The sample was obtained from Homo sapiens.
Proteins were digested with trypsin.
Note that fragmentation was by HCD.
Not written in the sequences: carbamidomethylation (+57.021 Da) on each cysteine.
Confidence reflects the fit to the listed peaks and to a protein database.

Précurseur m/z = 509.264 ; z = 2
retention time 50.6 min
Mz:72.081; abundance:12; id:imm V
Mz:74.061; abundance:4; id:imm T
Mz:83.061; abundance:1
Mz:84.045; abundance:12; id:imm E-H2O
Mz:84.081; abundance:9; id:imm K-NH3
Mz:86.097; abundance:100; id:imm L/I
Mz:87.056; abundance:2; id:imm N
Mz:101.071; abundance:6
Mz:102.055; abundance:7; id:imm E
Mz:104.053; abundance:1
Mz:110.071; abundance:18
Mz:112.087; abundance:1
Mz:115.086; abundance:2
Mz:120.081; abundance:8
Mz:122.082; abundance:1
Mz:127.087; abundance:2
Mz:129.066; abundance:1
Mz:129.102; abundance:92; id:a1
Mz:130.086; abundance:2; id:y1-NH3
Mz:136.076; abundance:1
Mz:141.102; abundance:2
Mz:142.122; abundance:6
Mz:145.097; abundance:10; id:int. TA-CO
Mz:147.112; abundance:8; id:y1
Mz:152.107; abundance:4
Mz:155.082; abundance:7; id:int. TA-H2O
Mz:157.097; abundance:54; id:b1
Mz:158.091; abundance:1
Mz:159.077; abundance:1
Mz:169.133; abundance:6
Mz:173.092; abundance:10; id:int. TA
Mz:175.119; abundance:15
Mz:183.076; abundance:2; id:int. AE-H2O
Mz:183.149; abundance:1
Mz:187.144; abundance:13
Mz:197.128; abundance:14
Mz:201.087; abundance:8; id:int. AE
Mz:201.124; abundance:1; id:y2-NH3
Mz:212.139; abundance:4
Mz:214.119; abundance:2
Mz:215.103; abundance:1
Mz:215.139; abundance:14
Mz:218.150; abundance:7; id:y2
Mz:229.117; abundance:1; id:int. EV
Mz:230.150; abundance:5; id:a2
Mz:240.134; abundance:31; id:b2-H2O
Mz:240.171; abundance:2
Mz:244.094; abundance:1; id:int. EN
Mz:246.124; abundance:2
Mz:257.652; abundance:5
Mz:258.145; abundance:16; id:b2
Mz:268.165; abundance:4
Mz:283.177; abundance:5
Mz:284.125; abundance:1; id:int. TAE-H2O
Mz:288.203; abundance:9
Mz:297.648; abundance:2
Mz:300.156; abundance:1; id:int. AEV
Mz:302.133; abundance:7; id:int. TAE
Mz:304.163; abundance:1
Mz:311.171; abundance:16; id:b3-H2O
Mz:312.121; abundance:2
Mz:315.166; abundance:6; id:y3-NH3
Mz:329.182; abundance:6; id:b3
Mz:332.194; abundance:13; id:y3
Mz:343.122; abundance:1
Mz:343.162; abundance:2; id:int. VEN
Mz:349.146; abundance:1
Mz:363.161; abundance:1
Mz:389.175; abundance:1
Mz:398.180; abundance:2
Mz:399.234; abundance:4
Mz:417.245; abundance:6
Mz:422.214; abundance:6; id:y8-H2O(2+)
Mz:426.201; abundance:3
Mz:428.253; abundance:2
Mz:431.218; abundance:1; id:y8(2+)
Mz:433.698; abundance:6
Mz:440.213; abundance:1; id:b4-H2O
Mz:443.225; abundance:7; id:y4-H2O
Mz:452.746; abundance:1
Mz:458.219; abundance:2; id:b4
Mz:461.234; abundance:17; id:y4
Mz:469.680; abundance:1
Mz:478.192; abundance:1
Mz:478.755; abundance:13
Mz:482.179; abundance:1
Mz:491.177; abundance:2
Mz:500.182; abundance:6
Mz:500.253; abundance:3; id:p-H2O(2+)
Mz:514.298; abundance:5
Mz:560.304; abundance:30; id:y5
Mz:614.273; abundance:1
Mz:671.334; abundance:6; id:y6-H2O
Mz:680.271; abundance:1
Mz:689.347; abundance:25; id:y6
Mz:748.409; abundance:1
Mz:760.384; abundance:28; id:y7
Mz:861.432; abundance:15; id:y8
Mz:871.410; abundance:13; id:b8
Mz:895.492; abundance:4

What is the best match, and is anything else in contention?
(+43.01)-LTAEVENAK (prob. 0.99)

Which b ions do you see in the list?
b1, b2, b3, b4 and b8.

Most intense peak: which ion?
m/z 86.097 is assigned as imm L/I, that is, the immonium ion of leucine or isoleucine.

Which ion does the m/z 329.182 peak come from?
Ion: b3. m/z: 329.182. Corresponds to the first 3 residues (LTA), charge 1+.